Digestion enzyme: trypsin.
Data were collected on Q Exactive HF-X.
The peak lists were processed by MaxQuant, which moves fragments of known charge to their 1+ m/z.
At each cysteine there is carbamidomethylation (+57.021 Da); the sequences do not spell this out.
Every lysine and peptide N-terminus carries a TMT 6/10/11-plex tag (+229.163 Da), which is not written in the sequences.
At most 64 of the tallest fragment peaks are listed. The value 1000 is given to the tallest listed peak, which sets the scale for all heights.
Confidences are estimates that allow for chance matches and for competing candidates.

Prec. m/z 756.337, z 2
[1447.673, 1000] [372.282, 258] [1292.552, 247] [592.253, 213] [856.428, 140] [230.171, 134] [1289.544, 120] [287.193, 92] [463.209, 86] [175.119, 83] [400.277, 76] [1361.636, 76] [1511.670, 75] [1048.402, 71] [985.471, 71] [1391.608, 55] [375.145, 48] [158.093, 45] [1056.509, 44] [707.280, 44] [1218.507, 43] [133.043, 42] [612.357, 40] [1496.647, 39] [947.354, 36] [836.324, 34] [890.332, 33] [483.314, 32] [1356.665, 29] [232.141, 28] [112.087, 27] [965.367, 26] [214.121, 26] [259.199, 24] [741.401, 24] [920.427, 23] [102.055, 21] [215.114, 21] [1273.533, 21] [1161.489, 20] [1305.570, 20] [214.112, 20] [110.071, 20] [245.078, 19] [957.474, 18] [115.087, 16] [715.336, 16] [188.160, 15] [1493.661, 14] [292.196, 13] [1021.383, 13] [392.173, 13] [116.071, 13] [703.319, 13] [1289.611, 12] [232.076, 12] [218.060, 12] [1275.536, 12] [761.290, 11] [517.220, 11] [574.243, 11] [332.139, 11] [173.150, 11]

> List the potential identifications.
GIM(ox)EEDEACGR
Confidence: very high

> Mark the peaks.
* 102.055 = immonium E
* 112.087 = immonium R-NH3
* 133.043 = immonium C(cam)
* 158.093 = y1-NH3
* 175.119 = y1
* 215.114 = y2-NH3
* 230.171 = cleaved tag
* 232.141 = y2
* 259.199 = a1
* 287.193 = b1
* 372.282 = a2
* 375.145 = y3-NH3
* 392.173 = y3
* 400.277 = b2
* 463.209 = y4
* 483.314 = b3-CH4SO
* 574.243 = y5-H2O
* 592.253 = y5
* 612.357 = b4-CH4SO
* 707.280 = y6
* 741.401 = b5-CH4SO
* 836.324 = y7
* 856.428 = b6-CH4SO
* 920.427 = b6
* 947.354 = y8-H2O
* 965.367 = y8
* 985.471 = b7-CH4SO
* 1048.402 = y9-CH4SO
* 1056.509 = b8-CH4SO
* 1161.489 = y10-CH4SO
* 1511.670 = precursor

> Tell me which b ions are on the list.
b1, b2 and b6.